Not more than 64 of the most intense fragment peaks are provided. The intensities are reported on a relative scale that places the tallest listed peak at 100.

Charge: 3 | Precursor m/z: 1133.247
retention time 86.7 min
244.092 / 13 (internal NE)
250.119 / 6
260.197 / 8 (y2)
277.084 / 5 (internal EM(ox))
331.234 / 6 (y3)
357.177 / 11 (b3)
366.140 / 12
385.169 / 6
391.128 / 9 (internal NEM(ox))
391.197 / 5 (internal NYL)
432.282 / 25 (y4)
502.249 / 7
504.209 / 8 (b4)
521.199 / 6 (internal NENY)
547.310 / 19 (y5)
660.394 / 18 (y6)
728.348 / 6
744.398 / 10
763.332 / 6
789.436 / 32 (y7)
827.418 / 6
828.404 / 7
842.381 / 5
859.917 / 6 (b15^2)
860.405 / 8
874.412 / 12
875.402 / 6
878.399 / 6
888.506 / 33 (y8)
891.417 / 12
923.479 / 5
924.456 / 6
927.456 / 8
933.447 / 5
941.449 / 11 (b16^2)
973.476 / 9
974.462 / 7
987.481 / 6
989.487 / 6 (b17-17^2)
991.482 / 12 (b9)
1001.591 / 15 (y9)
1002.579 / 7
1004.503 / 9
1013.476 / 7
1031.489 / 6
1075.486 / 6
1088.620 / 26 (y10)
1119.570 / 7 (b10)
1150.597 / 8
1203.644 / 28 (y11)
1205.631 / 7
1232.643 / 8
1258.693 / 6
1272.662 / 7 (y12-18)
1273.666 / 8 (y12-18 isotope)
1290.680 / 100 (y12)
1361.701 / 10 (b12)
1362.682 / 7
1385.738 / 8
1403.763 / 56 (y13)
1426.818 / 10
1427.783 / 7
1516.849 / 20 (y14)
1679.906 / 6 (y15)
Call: INEM(ox)TSSLVKLENENYLISDSLVELDTALK, probability 99%
Explained intensity: 67%
Bond coverage: 19 of 29
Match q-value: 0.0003
Stretches of unproven order: I1-E3, T5-V9, L11-E12, N13-N15, L29-K30

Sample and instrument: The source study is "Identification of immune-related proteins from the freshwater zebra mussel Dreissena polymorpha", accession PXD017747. The sample derives from Dreissena polymorpha. The proteins underwent trypsin digestion. Instrument used: Q Exactive HF.